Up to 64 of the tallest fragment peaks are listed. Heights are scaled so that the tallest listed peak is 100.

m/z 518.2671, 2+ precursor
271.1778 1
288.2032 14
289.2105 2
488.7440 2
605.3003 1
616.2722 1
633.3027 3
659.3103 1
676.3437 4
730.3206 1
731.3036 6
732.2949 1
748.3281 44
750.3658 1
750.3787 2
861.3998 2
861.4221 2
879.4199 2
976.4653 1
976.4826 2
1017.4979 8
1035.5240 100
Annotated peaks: 288.20 is y2+, 750.38 is y6+, 879.42 is y7+, 633.30 is b5+, 748.33 is b6+, 271.18 is y2-NH3+, 616.27 is b5-NH3+, 730.32 is b6-H2O+, 731.30 is b6-NH3+, 605.30 is a5+, 1035.52 is parent+
Possible peptides:
- REFAEDIR | confident, 99%
Formula: C44H70N14O15; Precursor mass error: +5.0 ppm; Observed mass: 1034.520 Da; Stretches of unproven order: F3-E5, I7-R8

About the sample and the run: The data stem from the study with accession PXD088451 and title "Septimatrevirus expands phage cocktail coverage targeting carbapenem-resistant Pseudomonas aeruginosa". The digesting enzyme was trypsin. Instrument used: timsTOF HT.